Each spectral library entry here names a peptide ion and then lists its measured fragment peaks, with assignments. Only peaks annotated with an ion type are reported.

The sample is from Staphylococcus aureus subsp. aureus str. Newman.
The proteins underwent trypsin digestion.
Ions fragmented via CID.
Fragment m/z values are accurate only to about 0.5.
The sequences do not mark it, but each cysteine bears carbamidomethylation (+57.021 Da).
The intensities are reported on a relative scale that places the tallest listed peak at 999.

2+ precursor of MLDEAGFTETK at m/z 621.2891
(360.15,125) [b3];
(478.34,139) [y4];
(489.37,101) [b4];
(560.32,177) [b5];
(612.47,509) [precursor-H2O^2];
(682.50,570) [y6];
(683.53,199) [y6 isotope];
(753.43,820) [y7];
(754.43,136) [y7 isotope];
(764.26,101) [b7];
(882.51,194) [y8];
(883.51,81) [y8 isotope];
(994.56,71) [b9];
(997.50,999) [y9];
(998.53,445) [y9 isotope];
(1110.68,98) [y10];
(1111.65,69) [y10 isotope]
Confidence: 99%

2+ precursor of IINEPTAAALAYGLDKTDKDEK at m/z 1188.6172
(519.42,101) [y4];
(717.49,145) [y6-H2O];
(735.53,104) [y6];
(793.56,98) [b8-NH3];
(810.53,111) [b8];
(845.51,210) [y7-H2O];
(863.50,493) [y7];
(954.02,530) [y18^2];
(978.63,150) [y8];
(1009.71,141) [y19-H2O^2];
(1018.74,213) [y19^2];
(1051.24,999) [b20^2];
(1065.68,149) [b11];
(1115.63,377) [b21^2];
(1148.68,729) [y10];
(1149.79,294) [y10 isotope];
(1311.77,585) [y11];
(1312.77,326) [y11 isotope];
(1382.83,679) [y12];
(1383.82,313) [y12 isotope];
(1495.87,296) [y13];
(1548.82,104) [y14-H2O];
(1566.93,462) [y14];
(1567.97,274) [y14 isotope];
(1638.01,298) [y15];
(1639.01,147) [y15 isotope];
(1709.00,92) [y16];
(1858.06,158) [b18];
(1907.07,427) [y18];
(1908.19,459) [y18 isotope]
Confidence: 99%